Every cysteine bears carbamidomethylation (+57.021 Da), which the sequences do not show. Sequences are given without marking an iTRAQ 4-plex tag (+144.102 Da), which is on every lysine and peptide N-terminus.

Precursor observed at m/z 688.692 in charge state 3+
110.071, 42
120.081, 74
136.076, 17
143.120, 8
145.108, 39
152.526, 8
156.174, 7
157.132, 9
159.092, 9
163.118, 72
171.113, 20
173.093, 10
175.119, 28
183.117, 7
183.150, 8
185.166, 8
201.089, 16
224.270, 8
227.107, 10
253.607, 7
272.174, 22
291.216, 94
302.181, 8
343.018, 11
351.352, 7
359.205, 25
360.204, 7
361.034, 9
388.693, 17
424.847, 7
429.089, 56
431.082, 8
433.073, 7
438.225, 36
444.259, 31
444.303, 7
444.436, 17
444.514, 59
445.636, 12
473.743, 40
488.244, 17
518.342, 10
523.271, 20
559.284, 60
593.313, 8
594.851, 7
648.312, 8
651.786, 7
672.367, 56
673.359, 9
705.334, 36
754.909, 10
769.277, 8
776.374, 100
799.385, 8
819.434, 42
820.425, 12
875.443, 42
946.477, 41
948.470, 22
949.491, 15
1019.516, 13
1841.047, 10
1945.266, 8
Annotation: 175.12 y1 +R, 272.17 y2 +P, 359.21 y3 +S, 488.24 y4 +E, 559.28 y5 +A, 672.37 y6 +I, 819.43 y7 +F, 948.47 y8 +E, 1019.52 y9 +A, 648.31 b4, 705.33 b5 +G, 776.37 b6 +A, 875.44 b7 +V, 946.48 b8 +A, 171.11 internal-AV, 173.09 internal-AE-28, 201.09 internal-AE, 120.08 Imm-F, 145.11 whole tag
Shortlist:
* LTCEGAVAVAEFIAESPR (almost certain, 99%)
PTMs: only the fixed ones; Chemical formula: C87[13C]3H146N23[15N]O29S; Monoisotopic mass: 2063.0479 Da; Cleavages seen: 14 of 17; Source protein: Protein phosphatase 1 regulatory subunit 37 (PPP1R37, O75864); Species: Homo sapiens

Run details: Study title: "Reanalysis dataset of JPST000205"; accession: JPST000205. Sample origin: Homo sapiens. Experimental condition: strain: HCT116; material: cells; health: colorectal cancer; itraq mix: metastatic clone (116, 117) vs non-metastatic parent clone (114, 115). Protein digestion was performed with trypsin. The instrument in this experiment was LTQ Orbitrap Velos.